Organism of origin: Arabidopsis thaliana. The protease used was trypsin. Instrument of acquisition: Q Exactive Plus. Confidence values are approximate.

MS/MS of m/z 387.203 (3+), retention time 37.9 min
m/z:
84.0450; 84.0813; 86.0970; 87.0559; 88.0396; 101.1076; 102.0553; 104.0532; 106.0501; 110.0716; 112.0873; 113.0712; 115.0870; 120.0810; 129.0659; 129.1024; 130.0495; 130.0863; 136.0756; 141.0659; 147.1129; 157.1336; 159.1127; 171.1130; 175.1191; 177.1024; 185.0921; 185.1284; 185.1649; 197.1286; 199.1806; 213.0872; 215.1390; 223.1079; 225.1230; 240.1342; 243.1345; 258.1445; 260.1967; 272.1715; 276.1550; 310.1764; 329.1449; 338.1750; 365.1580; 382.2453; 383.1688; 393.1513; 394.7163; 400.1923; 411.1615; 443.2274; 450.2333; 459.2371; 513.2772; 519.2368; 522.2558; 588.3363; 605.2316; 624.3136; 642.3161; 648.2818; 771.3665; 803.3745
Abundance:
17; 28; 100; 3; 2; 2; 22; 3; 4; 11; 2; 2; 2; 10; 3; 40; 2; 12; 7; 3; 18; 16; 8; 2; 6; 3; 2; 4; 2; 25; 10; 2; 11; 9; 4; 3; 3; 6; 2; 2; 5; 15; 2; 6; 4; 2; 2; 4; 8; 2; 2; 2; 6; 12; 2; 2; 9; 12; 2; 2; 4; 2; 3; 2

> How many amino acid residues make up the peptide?
9 residues.

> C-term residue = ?
K = lysine.

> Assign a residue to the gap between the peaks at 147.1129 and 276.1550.
For a gap of 129.0421, the match is glutamate (E), with residue mass 129.0426.

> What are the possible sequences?
ELEIRNEEK
Posterior probability: 99%

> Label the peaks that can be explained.
imm(E-H2O) (84.0450); imm(K-NH3) (84.0813); imm(L/I) (86.0970); imm(N) (87.0559); imm(K) (101.1076); a1 (102.0553); imm(R-NH3) (112.0873); y1-H2O (129.1024); y1-NH3 (130.0863); y1 (147.1129); a2 (215.1390); b2-H2O (225.1230); b2 (243.1345); y2-H2O (258.1445); y2 (276.1550); y5^2 (338.1750); y6^2 (394.7163); int RNE (400.1923); y7-H2O^2 (450.2333); y7^2 (459.2371); int EIRN (513.2772); y4 (519.2368)

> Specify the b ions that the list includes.
b2.

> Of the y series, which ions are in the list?
y1, y2, y4, y5, y6 and y7.